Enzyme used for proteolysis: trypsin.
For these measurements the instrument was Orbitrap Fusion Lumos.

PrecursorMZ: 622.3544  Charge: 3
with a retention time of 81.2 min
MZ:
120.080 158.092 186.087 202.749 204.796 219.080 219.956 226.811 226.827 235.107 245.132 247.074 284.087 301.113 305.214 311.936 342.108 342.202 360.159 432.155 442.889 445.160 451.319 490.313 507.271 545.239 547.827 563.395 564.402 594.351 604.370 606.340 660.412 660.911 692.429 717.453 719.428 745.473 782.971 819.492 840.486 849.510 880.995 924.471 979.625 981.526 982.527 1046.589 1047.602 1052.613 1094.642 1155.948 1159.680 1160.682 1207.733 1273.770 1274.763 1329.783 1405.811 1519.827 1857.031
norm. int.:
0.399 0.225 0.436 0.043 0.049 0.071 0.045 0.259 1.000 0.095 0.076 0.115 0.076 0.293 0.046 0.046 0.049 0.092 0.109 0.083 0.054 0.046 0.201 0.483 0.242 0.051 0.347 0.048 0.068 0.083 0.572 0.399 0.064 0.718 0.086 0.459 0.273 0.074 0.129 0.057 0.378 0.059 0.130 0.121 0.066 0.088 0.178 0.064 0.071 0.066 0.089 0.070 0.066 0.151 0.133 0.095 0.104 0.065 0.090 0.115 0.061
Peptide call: NADMLLLDLTTGK(tmtpro)R (0.99)
Formula: C74[13C]7H142N20[15N]2O25S; Calculated mass: 1864.0413 Da; Precursor error: +0.1 ppm; Share of listed intensity explained: 50%; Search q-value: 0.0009; Taxon: Bdellovibrio bacteriovorus; Precursor neutral mass: 1864.041 Da; Order taken from the database: N1-A2, L9-R14
Peak identities: 158.09 = a2 | 186.09 = b2 | 219.08 = DM-28 internal | 245.13 = ML internal | 247.07 = DM internal | 284.09 = b3-17 | 301.11 = b3 | 305.21 = cleaved tag | 342.20 = LLD internal | 360.16 = DML internal | 432.16 = b4 | 490.31 = y6^2+ | 545.24 = b5 | 547.83 = y7^2+ | 604.37 = y8^2+ | 660.91 = y9^2+ | 692.43 = TTGK(tmtpro) internal | 717.45 = y10^2+ | 782.97 = y11^2+ | 840.49 = y12^2+ | 849.51 = y5-17 | 979.63 = y6 | 1094.64 = y7 | 1207.73 = y8